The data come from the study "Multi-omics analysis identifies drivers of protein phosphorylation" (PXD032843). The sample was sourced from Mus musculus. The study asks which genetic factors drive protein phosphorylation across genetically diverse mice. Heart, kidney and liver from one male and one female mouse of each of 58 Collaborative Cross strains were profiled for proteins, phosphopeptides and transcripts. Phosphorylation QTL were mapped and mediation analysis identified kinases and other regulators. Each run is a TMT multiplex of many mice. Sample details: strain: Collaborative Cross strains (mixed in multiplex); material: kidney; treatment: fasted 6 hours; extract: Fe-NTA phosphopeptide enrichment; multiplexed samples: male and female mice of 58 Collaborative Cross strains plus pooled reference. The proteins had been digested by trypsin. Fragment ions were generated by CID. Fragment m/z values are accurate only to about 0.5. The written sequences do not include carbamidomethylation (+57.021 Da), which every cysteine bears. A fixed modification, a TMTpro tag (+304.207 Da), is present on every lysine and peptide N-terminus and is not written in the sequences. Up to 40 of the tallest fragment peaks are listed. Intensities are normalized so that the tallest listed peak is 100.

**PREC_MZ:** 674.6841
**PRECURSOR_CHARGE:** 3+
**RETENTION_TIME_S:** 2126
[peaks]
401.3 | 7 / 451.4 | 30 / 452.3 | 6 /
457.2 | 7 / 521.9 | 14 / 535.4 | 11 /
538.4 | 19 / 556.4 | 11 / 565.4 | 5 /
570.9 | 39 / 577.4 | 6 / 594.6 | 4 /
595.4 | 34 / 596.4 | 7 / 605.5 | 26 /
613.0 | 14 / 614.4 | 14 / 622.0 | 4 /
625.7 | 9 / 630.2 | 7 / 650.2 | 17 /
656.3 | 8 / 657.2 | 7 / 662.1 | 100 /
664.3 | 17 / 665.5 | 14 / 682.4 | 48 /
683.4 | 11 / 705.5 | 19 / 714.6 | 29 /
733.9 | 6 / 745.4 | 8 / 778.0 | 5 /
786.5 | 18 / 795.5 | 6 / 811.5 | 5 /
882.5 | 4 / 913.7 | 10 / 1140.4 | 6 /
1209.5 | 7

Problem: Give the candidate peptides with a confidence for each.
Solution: GGVTGS(+79.97)PEASISGSK
Match confidence: 90%
Alternative assignments: GGVT(+79.97)GSPEASISGSK, probability 10%
The peaks do not settle the modification site.

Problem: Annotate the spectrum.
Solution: 451.4 -> y1+ | 538.4 -> y2+ | 595.4 -> y3+ | 682.4 -> y4+ | 795.5 -> y5+ | 882.5 -> y6+ | 535.4 -> b8++ | 1140.4 -> b9+ | 570.9 -> b9++ | 614.4 -> b10++ | 714.6 -> b12++ | 786.5 -> b14++ | 577.4 -> y3-H2O+ | 664.3 -> y4-H2O+ | 401.3 -> b2-H2O+ | 745.4 -> b6-H3PO4+ | 521.9 -> b9-H3PO4++ | 1209.5 -> b10-H2O+ | 565.4 -> b10-H3PO4++ | 605.5 -> b10-H2O++ | 622.0 -> b11-H3PO4++ | 662.1 -> b11-H2O++ | 705.5 -> b12-H2O++ | 733.9 -> b13-H2O++ | 452.3 -> y1+ isotope | 596.4 -> y3+ isotope | 683.4 -> y4+ isotope

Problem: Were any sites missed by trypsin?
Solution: It has none.